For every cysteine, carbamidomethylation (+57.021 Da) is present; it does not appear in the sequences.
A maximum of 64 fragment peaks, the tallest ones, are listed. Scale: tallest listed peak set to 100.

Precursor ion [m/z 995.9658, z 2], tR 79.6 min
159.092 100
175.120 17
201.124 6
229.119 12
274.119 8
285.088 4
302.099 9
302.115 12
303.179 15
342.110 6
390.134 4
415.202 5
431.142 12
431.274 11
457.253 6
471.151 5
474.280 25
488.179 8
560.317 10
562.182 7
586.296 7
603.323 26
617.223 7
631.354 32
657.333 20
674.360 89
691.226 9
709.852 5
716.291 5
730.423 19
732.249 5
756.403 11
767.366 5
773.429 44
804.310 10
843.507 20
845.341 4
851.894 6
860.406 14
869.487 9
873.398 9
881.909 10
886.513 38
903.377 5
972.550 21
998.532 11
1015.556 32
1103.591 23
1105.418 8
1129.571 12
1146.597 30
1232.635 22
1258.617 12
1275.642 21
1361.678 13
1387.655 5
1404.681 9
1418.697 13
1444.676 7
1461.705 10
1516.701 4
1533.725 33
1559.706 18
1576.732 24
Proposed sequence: IDWDGEEMELVAEK[Carbamyl]QR, 0.90
Chemical formula: C84H131N23O31S | Error: +3.4 ppm | Matched intensity: 70% | Bonds covered: 14 of 15 | Measured neutral mass: 1989.917 Da
Marked peaks: 175.120 = y1 +R, 303.179 = y2 +Q, 474.280 = y3 +K[Carbamyl], 603.323 = y4 +E, 674.360 = y5 +A, 773.429 = y6 +V, 886.513 = y7 +L, 1015.556 = y8 +E, 1146.597 = y9 +M, 1275.642 = y10 +E, 1404.681 = y11 +E, 1461.705 = y12 +G, 1576.732 = y13 +D, 881.909 = y14++ +W, 229.119 = b2 +ID, 415.202 = b3 +W, 716.291 = b6 +DGE, 845.341 = b7 +E, 1105.418 = b9 +ME, 457.253 = y3-NH3, 586.296 = y4-NH3, 657.333 = y5-NH3, 756.403 = y6-NH3, 869.487 = y7-NH3, 998.532 = y8-NH3, 1129.571 = y9-NH3, 1258.617 = y10-NH3, 1387.655 = y11-NH3, 1444.676 = y12-NH3, 1559.706 = y13-NH3, 873.398 = y14-NH3++, 201.124 = a2, 274.119 = internal DW-CO, 302.099 = internal DGE, 302.115 = internal DW, 390.134 = internal EEM, 431.142 = internal DGEE, 488.179 = internal WDGE, 159.092 = W immonium

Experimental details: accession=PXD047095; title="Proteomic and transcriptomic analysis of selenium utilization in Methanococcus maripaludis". Sample origin: Methanococcus maripaludis. Sample details: strain: JJ (DSM 2067); genome: CP026606; material: cells; medium: McSe medium. Proteins were subjected to digestion with trypsin. Setup: Q Exactive, HCD.